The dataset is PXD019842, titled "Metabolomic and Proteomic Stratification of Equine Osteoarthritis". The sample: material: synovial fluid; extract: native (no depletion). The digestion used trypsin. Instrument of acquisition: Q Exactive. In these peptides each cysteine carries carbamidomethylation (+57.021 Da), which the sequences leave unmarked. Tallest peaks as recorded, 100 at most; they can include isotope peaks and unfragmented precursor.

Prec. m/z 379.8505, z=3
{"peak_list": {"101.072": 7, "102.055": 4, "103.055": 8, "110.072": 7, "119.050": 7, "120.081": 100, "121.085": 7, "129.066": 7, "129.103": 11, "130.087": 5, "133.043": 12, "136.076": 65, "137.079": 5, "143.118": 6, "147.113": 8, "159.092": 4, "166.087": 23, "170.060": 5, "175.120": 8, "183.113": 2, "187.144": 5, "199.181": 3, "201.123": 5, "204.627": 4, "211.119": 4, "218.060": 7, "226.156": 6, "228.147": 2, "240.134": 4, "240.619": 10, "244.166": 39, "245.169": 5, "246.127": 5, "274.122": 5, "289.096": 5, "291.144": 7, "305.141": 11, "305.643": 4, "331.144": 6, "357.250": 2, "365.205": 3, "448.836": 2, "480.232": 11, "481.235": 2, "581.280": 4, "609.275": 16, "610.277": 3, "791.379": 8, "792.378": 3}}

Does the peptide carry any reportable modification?
None.

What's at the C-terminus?
It is phenylalanine (F).

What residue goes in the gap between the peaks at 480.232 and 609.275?
It works out to 129.043, which fits glutamate (E) (residue mass 129.043).

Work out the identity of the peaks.
- imm F, 120.081
- imm Y, 136.076
- y1, 166.087
- b5, 609.275
- b5++, 305.141
- b4, 480.232
- b4++, 240.619
- b7-H2O, 791.379
- imm F M+1, 121.085
- imm H, 110.072
- imm Y M+1, 137.079
- internal LS, 201.123
- imm E, 102.055
- b2-NH3, 211.119
- b5++ M+1, 305.643
- a5, 581.280
- b7-H2O M+1, 792.378
- b5 M+1, 610.277
- b3, 365.205
- b2, 228.147
- b4 M+1, 481.235
- internal LS-H2O, 183.113

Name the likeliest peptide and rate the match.
  ARHDELSYF (prob. 99%)